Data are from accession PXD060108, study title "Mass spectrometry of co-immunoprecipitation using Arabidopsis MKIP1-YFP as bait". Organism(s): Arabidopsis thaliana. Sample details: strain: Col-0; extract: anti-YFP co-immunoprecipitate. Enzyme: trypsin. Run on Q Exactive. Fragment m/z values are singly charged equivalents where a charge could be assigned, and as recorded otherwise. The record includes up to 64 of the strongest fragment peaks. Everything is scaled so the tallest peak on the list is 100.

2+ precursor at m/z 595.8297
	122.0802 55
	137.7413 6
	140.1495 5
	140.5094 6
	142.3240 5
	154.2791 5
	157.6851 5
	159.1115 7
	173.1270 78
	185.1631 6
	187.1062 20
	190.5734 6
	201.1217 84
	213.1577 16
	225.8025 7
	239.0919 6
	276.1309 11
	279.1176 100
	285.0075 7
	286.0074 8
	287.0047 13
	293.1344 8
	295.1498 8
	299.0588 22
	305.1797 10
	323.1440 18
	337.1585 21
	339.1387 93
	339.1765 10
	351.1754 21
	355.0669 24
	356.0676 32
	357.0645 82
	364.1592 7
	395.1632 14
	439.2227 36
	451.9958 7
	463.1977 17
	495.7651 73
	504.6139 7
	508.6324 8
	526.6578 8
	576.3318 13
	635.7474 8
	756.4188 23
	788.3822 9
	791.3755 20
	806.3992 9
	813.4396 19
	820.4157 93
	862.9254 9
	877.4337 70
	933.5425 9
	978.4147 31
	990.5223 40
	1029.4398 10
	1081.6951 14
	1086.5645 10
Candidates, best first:
* SLLGPM(+15.99)GLTSAK | 90%
Modified residues: oxidation on M6 | Molecular formula: C51H91N13O17S | Monoisotopic mass: 1189.6377 Da | Precursor error: +6.0 ppm | Matched intensity: 40% | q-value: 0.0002
Fragment ions: 173.1270 -> a2; 201.1217 -> b2; 305.1797 -> y3; 439.2227 -> y9 2+; 495.7651 -> y10 2+; 576.3318 -> y6; 756.4188 -> y8-CH4SO; 813.4396 -> y9-CH4SO; 820.4157 -> y8; 877.4337 -> y9; 990.5223 -> y10